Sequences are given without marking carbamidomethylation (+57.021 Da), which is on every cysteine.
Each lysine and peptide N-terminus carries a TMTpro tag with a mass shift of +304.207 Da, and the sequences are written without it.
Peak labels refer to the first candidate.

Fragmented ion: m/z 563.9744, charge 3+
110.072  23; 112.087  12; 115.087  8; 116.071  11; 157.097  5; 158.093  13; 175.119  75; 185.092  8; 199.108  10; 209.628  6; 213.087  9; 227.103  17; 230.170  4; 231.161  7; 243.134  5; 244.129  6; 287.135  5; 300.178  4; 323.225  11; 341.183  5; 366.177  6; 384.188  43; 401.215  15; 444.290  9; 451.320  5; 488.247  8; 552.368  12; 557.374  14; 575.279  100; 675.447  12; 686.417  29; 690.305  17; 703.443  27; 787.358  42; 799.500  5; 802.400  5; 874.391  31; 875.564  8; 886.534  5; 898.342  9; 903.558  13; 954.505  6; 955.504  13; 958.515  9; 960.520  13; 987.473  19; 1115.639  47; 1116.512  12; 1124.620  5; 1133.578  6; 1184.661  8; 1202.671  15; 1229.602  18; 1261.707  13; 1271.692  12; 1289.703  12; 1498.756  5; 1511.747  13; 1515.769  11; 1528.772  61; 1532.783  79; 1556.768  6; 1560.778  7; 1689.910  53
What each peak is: 175.119 = y1 +R | 401.215 = y3 +PE | 488.247 = y4 +S | 575.279 = y5 +S | 690.305 = y6 +D | 787.358 = y7 +P | 874.391 = y8 +S | 987.473 = y9 +I | 1116.512 = y10 +E | 1229.602 = y11 +L | 231.161 = b1++ +R | 703.443 = b3 +LE | 903.558 = b5 +IS | 1115.639 = b7 +PD | 1202.671 = b8 +S | 1289.703 = b9 +S | 158.093 = y1-NH3 | 287.135 = y2-NH3 | 384.188 = y3-NH3 | 557.374 = b2-NH3 | 686.417 = b3-NH3 | 799.500 = b4-NH3 | 886.534 = b5-NH3 | 1184.661 = b8-H2O | 1271.692 = b9-H2O | 675.447 = a3 | 875.564 = a5 | 1261.707 = a9 | 1689.910 = precursor | 157.097 = internal SP-CO | 185.092 = internal SP | 199.108 = internal PE-CO | 213.087 = internal PD | 227.103 = internal PE | 243.134 = internal LE | 112.087 = imm(R-NH3)
Candidate peptides:
- RLEISPDSSPER, probability 99%
Modified residues: only the fixed ones; Calculated monoisotopic mass: 1688.9018 Da; Share of listed intensity explained: 67%; Cleavages seen: 10 of 11; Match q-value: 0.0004; From protein: Plakophilin-2 (PKP2, Q99959); Species: Homo sapiens; Residues whose order the peaks leave open: P10-E11

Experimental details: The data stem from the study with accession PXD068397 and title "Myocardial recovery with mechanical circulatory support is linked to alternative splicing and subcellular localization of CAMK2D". The sample derives from Homo sapiens. The sample was digested using trypsin. These spectra were measured on Q Exactive HF-X. Fragments with a clear isotope pattern were recalculated as singly charged ions.